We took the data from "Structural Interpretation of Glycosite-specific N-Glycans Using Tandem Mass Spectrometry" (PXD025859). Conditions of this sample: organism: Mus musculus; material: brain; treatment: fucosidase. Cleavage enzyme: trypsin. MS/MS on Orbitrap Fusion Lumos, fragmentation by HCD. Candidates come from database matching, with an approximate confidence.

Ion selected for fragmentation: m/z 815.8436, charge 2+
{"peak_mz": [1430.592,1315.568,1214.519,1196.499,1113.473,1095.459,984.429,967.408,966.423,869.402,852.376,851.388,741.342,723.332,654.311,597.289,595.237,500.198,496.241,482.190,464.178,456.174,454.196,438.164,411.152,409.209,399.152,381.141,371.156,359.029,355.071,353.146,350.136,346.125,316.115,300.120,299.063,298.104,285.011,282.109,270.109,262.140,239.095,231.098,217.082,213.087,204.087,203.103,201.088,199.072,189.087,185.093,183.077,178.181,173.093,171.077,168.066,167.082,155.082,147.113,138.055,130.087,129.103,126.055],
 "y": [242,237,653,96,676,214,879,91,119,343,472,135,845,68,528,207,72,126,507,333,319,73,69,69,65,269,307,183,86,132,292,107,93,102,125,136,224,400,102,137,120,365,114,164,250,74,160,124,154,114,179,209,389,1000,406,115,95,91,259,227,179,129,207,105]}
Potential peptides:
  EADTTEDQSGTSFDK (0.99)
PTMs: none
Formula: C65H99N17O32
Calculated mass: 1629.6642 Da
Matched intensity: 71%
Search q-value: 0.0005
Peptide ends: one end was not made by the enzyme
What each peak is:
147.113: y1 +K
262.140: y2 +D
409.209: y3 +F
496.241: y4 +S
597.289: y5 +T
654.311: y6 +G
741.342: y7 +S
869.402: y8 +Q
984.429: y9 +D
1113.473: y10 +E
1214.519: y11 +T
1315.568: y12 +T
1430.592: y13 +D
201.088: b2 +EA
316.115: b3 +D
129.103: y1-H2O
130.087: y1-NH3
723.332: y7-H2O
851.388: y8-H2O
852.376: y8-NH3
966.423: y9-H2O
967.408: y9-NH3
1095.459: y10-H2O
1196.499: y11-H2O
183.077: b2-H2O
298.104: b3-H2O
399.152: b4-H2O
500.198: b5-H2O
173.093: a2
171.077: internal-TS-H2O
185.093: internal-TT-H2O
189.087: internal-TS
199.072: internal-DT-H2O
203.103: internal-TT
213.087: internal-TE-H2O
217.082: internal-DT
231.098: internal-TE
346.125: internal-TED
350.136: internal-SFD